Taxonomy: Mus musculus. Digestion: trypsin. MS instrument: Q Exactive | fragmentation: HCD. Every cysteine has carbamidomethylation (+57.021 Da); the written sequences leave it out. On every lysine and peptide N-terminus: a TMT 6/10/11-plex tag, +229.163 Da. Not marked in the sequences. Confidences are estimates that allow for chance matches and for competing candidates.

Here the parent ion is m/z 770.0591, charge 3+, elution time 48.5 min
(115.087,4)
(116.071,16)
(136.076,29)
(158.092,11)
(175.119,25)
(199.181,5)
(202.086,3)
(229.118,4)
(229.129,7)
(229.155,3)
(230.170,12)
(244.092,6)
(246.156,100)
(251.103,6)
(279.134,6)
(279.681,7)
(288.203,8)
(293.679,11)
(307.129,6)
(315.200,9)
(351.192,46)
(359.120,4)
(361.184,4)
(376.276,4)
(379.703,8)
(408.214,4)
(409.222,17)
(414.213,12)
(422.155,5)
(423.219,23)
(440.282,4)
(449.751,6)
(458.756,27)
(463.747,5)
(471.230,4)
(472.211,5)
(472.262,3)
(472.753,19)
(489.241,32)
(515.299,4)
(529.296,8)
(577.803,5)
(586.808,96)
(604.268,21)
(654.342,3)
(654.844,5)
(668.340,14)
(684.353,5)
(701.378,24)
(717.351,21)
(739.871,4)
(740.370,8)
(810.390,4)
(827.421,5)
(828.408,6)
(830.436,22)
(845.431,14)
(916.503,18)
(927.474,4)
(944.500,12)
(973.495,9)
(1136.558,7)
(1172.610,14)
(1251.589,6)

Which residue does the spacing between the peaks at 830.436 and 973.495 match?
The distance between the peaks is 143.059, which fits the residue mass of glutamate (E) with methylation, 143.058.

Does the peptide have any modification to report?
Yes, methylation on E11.

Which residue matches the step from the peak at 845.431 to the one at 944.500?
The gap amounts to 99.069; the matching residue is valine (V) at residue mass 99.068.

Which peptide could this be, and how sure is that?
1. RAEDGSVIDYE(+14.02)LIDQDAR - 0.90

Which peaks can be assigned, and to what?
136.08: imm(Y); 158.09: y1-NH3; 175.12: y1; 229.12: internal ID; 229.13: y2-NH3; 229.16: b2²⁺; 230.17: tag ion; 244.09: internal DQ; 246.16: y2; 279.13: internal YE(+14.02)-CO; 293.68: b3²⁺; 307.13: internal YE(+14.02); 351.19: b4²⁺; 359.12: internal DQD; 361.18: y3; 379.70: b5²⁺; 414.21: b6-H2O²⁺; 422.16: internal DYE(+14.02); 423.22: b6²⁺; 440.28: b2-NH3; 463.75: b7-H2O²⁺; 471.23: y4-H2O; 472.21: y4-NH3; 472.75: b7²⁺; 489.24: y4; 529.30: b8²⁺; 577.80: b9-H2O²⁺; 586.81: b9²⁺; 604.27: y5; 668.34: b10²⁺; 684.35: b4-NH3; 701.38: b4; 717.35: y6; 739.87: b11²⁺; 827.42: b6-H2O; 828.41: b6-NH3; 830.44: y7; 845.43: b6; 916.50: a7; 927.47: b7-NH3; 944.50: b7; 973.50: y8; 1136.56: y9; 1172.61: b9; 1251.59: y10